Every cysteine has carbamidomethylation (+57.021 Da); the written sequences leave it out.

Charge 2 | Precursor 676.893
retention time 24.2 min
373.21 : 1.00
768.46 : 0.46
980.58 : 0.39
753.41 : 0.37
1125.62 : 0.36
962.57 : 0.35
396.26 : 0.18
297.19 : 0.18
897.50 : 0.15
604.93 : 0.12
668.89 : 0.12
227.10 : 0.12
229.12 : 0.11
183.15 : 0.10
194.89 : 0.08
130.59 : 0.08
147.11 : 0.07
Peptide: KVEVEPAKVPEK
Match probability: 99%
Mods: none
Chemical formula: C61H105N15O19
Source protein: Titin (Ttn, A2ASS6)
Organism: Mus musculus
Order not fixed by the main ion series: K1-V2, E3-V4, P6-A7, K8-V9, P10-E11
Ions assigned: 147.11: y1, 373.21: y3, 768.46: y7, 897.50: y8, 1125.62: y10, 753.41: b7, 980.58: b9, 962.57: b9-H2O, 227.10: internal EP, 229.12: internal VE, 297.19: internal PAK, 396.26: internal PAKV

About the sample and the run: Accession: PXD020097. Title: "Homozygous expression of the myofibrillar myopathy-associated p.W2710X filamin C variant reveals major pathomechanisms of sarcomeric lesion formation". The analysed material came from Mus musculus. Recorded for this sample: material: soleus muscle fiber sarcoplasm, laser-microdissected; extract: tryptic digest. The proteins had been digested by trypsin. The instrument was Q Exactive.